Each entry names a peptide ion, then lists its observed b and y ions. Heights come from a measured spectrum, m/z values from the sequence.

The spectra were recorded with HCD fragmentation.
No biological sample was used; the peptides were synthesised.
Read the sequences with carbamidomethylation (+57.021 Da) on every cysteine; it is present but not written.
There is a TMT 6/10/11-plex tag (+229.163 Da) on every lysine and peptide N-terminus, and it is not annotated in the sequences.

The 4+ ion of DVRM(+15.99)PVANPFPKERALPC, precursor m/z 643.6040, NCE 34
179.048	28	y(1)
276.101	75	y(2)
300.687	53	b(3)^2+
345.197	100	b(1)
374.205	11	b(4)^2+
389.185	3	y(3)
444.266	8	b(2)
472.265	3	b(6)^2+
507.784	6	b(7)^2+
564.805	39	b(8)^2+
600.342	33	y(8)^2+
613.332	3	b(9)^2+
616.324	11	y(5)
673.876	6	y(9)^2+
686.866	3	b(10)^2+
722.403	83	y(10)^2+
743.073	14	y(17)^3+
779.424	17	y(11)^2+
814.943	19	y(12)^2+
913.003	17	y(14)^2+
1199.677	11	y(8)

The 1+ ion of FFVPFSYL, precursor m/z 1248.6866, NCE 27
377.239	7	b(1)
382.197	1	y(3)
524.307	35	b(2)
623.375	100	b(3)
626.318	13	y(5)
720.428	1	b(4)
725.387	3	y(6)
867.497	9	b(5)
954.529	11	b(6)
1117.592	11	b(7)

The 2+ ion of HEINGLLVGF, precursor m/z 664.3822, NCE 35
166.086	7	y(1)
223.108	9	y(2)
322.176	2	y(3)
367.229	3	b(1)
390.714	100	b(5)^2+
447.256	17	b(6)^2+
496.272	6	b(2)
503.798	2	b(7)^2+
609.356	5	b(3)
723.399	3	b(4)
780.420	22	b(5)
893.504	26	b(6)
1006.588	9	b(7)

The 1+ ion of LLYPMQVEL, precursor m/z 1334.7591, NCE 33
343.254	39	b(1)
456.338	87	b(2)
488.271	1	y(4)
619.402	100	b(3)
847.495	13	b(5)
879.428	5	y(7)
975.553	24	b(6)
1074.622	12	b(7)
1203.665	7	b(8)

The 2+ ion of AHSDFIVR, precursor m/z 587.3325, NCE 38
175.119	73	y(1)
274.187	5	y(2)
301.207	31	b(1)
320.666	46	b(4)^2+
387.271	6	y(3)
394.200	47	b(5)^2+
437.233	11	y(7)^2+
438.266	17	b(2)
450.742	6	b(6)^2+
534.340	100	y(4)
640.325	76	b(4)
736.399	17	y(6)
787.394	42	b(5)
873.458	32	y(7)
900.478	26	b(6)

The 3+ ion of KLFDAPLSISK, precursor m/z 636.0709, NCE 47
294.218	26	b(1)^2+
350.760	16	b(2)^2+
376.276	20	y(1)
424.294	11	b(3)^2+
463.308	35	y(2)
481.807	100	b(4)^2+
517.326	13	b(5)^2+
565.852	8	b(6)^2+
576.392	8	y(3)
587.428	10	b(1)
622.394	2	b(7)^2+
663.424	17	y(4)
700.512	3	b(2)
776.508	5	y(5)
847.581	2	b(3)
873.561	5	y(6)
944.598	2	y(7)
962.608	15	b(4)
1033.645	2	b(5)

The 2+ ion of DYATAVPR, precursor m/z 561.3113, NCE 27
175.119	41	y(1)
272.172	63	y(2)
345.197	88	b(1)
371.240	8	y(3)
442.277	8	y(4)
508.260	17	b(2)
543.325	19	y(5)
579.298	15	b(3)
614.362	19	y(6)
680.345	14	b(4)
751.382	53	b(5)
777.425	42	y(7)
850.451	100	b(6)
947.504	7	b(7)

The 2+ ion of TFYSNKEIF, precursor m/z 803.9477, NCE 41
331.218	100	b(1)
478.286	90	b(2)
600.345	28	b(6)^2+
641.350	63	b(3)
664.866	74	b(7)^2+
721.408	14	b(8)^2+
728.382	41	b(4)
765.471	29	y(4)
842.425	49	b(5)
879.514	24	y(5)
966.546	43	y(6)
1129.609	36	y(7)
1276.677	27	y(8)

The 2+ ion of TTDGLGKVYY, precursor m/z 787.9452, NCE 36
331.218	25	b(1)
345.145	2	y(2)
432.266	12	b(2)
547.292	100	b(3)
566.342	64	b(7)^2+
604.314	16	b(4)
615.877	43	b(8)^2+
697.408	23	b(9)^2+
717.398	18	b(5)
774.419	11	b(6)
801.471	13	y(4)
858.492	20	y(5)
971.576	4	y(6)
1028.598	43	y(7)
1131.677	1	b(7)
1143.625	7	y(8)
1244.672	10	y(9)

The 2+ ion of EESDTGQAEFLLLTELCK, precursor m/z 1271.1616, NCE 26
359.213	16	b(1)
376.276	36	y(1)
488.255	27	b(2)
536.306	33	y(2)
575.287	12	b(3)
649.390	47	y(3)
690.314	100	b(4)
778.433	35	y(4)
791.362	18	b(5)
848.383	13	b(6)
879.481	60	y(5)
976.442	30	b(7)
992.565	42	y(6)
1047.479	27	b(8)
1105.649	33	y(7)
1176.522	26	b(9)
1323.590	13	b(10)
1365.801	16	y(9)
1436.674	18	b(11)

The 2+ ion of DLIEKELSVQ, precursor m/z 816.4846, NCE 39
147.076	30	y(1)
246.145	8	y(2)
333.177	1	y(3)
345.197	100	b(1)
458.281	53	b(2)
529.337	19	b(5)^2+
571.365	33	b(3)
593.858	78	b(6)^2+
650.400	41	b(7)^2+
693.916	56	b(8)^2+
700.408	28	b(4)
743.450	10	b(9)^2+
932.561	6	y(6)
1057.666	2	b(5)
1061.604	5	y(7)
1174.688	3	y(8)
1186.708	4	b(6)
1287.772	3	y(9)
1299.792	2	b(7)

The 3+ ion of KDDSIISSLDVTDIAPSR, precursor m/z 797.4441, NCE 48
175.119	18	y(1)
262.151	2	y(2)
294.218	2	b(1)^2+
351.731	16	b(2)^2+
359.204	14	y(3)
409.245	100	b(3)^2+
430.241	11	y(4)
452.761	38	b(4)^2+
509.303	17	b(5)^2+
543.325	38	y(5)
565.845	6	b(6)^2+
587.428	3	b(1)
609.361	2	b(7)^2+
658.352	4	y(6)
759.400	4	y(7)
766.932	2	b(10)^2+
817.482	13	b(3)
858.468	8	y(8)
904.514	6	b(4)
973.495	3	y(9)
1017.598	2	b(5)
1260.643	2	y(12)

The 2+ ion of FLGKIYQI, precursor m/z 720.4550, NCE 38
260.160	8	y(2)
377.239	88	b(1)
452.805	82	b(4)^2+
490.323	45	b(2)
509.347	99	b(5)^2+
547.344	15	b(3)
590.878	96	b(6)^2+
654.908	100	b(7)^2+
893.566	12	y(5)
904.602	16	b(4)
950.587	44	y(6)
1063.671	40	y(7)